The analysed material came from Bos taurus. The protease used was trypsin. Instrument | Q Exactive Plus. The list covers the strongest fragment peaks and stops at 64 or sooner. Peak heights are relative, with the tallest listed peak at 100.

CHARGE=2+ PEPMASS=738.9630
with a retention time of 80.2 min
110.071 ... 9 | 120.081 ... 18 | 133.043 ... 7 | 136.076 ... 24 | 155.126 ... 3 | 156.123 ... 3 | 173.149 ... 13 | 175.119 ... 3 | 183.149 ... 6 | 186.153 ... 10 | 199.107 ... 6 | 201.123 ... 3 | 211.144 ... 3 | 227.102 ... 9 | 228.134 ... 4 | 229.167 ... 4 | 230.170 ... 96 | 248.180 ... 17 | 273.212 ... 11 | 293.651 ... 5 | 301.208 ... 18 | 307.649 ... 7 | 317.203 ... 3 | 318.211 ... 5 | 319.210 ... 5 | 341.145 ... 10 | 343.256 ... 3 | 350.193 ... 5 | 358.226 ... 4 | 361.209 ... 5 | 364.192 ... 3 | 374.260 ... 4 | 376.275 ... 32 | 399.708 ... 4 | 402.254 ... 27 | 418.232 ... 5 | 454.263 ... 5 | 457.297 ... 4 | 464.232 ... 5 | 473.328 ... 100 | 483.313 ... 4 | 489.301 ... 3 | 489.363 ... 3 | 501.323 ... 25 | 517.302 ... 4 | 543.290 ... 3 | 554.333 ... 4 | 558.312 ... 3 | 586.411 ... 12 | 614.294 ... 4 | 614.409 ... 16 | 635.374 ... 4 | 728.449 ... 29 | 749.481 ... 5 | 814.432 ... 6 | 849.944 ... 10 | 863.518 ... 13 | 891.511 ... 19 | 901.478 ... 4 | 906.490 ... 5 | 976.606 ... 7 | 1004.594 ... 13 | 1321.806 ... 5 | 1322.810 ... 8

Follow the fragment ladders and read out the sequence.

Precursor m/z = 738.9630, charge = 2+, neutral mass = 1475.911 Da.

y series | from C-terminus | start H2O + H+ (19.018):
y1 376.275: +357.257 = K(+229.16)
y2 473.328: +97.053 = P
y3 586.411: +113.083 = L/I
y4 749.481: +163.070 = Y
y5 863.518: +114.037 = N
y6 976.606: +113.088 = L/I
MH+ minus the last y ion: 500.31 = a stretch of undetermined residues

b ions in order from the N-terminus, measured from a proton (1.007):
b1 301.208: +300.201 = A with the terminal +229.16
b2 402.254: +101.046 = T
b3 501.323: +99.069 = V
b4 614.409: +113.086 = L/I
b5 728.449: +114.040 = N
b6 891.511: +163.062 = Y
b7 1004.594: +113.083 = L/I
Step from the last b ion to MH+ less water: 454.31 = a gap that may be K(+229.16) + P (this step gives no order)

The peptide that matches is [TMT6plex]-ATVLNYLPK[TMT6plex], with a calculated mass of 1475.912 Da. The steps do not tell L from I, so the letters chosen there are not shown by the ladders.

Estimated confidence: high, 99%
Matched peaks: 136.076 -> imm Y, 183.149 -> int. LP-28, 201.123 -> int. TV, 211.144 -> int. LP, 228.134 -> int. LN, 230.170 -> cleaved tag, 273.212 -> a1, 301.208 -> b1, 374.260 -> a2, 376.275 -> y1, 402.254 -> b2, 473.328 -> y2, 483.313 -> b3-18, 501.323 -> b3, 586.411 -> y3, 614.409 -> b4, 728.449 -> b5, 749.481 -> y4, 863.518 -> y5, 891.511 -> b6, 976.606 -> y6, 1004.594 -> b7